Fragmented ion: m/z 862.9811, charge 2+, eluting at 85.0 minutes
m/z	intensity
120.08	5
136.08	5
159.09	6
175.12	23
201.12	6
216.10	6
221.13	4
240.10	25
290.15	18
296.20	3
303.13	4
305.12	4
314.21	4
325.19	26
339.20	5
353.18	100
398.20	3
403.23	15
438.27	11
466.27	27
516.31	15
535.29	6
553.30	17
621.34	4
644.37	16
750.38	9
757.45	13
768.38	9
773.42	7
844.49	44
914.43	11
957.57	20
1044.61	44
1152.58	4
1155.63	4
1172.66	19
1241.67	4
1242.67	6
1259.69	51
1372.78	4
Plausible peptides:
1. (pyro)-QQLLSQSLSLQLLDR - almost certain
Modified residues: cyclisation to pyroglutamate on the N-terminus; Formula: C75H129N21O25; Calculated monoisotopic mass: 1723.9468 Da; Intensity explained: 91%; Backbone bonds with an ion: 13 of 14; Observed mass: 1723.948 Da; Order not shown by the fragments: Q1-Q2
Labelled peaks:
120.08	5	unassigned
136.08	5	unassigned
159.09	6	unassigned
175.12	23	y1
201.12	6	int. LS
216.10	6	int. SQ
221.13	4	unassigned
240.10	25	b2
290.15	18	y2
296.20	3	int. LLS-18
303.13	4	int. SQS
305.12	4	unassigned
314.21	4	int. LLS
325.19	26	a3
339.20	5	unassigned
353.18	100	b3
398.20	3	unassigned
403.23	15	y3
438.27	11	a4
466.27	27	b4
516.31	15	y4
535.29	6	b5-18
553.30	17	b5
621.34	4	unassigned
644.37	16	y5
750.38	9	b7-18
757.45	13	y6
768.38	9	b7
773.42	7	unassigned
844.49	44	y7
914.43	11	unassigned
957.57	20	y8
1044.61	44	y9
1152.58	4	unassigned
1155.63	4	y10-17
1172.66	19	y10
1241.67	4	y11-18
1242.67	6	y11-17
1259.69	51	y11
1372.78	4	y12

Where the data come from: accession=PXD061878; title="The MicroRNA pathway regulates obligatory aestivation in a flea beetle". Taxonomy: Psylliodes chrysocephalus. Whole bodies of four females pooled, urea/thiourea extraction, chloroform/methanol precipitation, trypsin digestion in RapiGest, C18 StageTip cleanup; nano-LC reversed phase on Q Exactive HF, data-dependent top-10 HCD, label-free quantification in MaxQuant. Experimental condition: material: whole body, adult females (pool of 4). Protein digestion was performed with trypsin. Fragment ions were generated by HCD.